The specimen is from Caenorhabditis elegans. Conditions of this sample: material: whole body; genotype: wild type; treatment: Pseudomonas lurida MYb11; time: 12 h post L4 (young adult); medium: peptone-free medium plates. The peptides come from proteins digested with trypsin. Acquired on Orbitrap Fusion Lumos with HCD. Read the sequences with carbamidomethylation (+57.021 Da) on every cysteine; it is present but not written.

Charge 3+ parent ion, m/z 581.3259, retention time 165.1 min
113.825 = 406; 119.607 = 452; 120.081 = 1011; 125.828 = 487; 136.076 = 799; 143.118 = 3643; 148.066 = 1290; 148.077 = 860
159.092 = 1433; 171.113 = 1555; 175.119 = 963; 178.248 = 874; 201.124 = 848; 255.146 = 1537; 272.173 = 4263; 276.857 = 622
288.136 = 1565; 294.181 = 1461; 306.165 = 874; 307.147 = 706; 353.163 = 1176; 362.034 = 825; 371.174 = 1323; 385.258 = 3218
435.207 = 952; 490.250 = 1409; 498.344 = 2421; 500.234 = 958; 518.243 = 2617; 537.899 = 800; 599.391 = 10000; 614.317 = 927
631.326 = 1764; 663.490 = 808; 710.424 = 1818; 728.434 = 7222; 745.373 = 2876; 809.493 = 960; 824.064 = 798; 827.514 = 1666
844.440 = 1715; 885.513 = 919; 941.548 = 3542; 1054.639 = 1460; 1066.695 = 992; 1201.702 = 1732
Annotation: 599.391 -> y5, 728.434 -> y6, 272.173 -> y2, 143.118 -> a2, 941.548 -> y8, 385.258 -> y3, 745.373 -> int. PSWFIN, 518.243 -> int. PSWF, 498.344 -> y4, 710.424 -> y6-H2O, 631.326 -> int. PSWFI, 1201.702 -> y10, 171.113 -> b2, 255.146 -> y2-NH3, 1054.639 -> y9, 159.092 -> imm(W), 371.174 -> int. PSW, 353.163 -> int. PSW-H2O, 120.081 -> imm(F), 175.119 -> y1, 809.493 -> y7-H2O
Peptide: AVPSWFINVETLIPR
Reliability: 0.99
Mods: none
Monoisotopic mass: 1740.9563 Da
Mass error: -0.2 ppm
Explained intensity: 70%
Cleavages seen: 10 of 14
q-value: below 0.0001
Protein match: Isoleucine--tRNA ligase, cytoplasmic (iars-1, Q21926)
Residues: 412-426
Protein's organism: Caenorhabditis elegans
Neutral mass: 1740.956 Da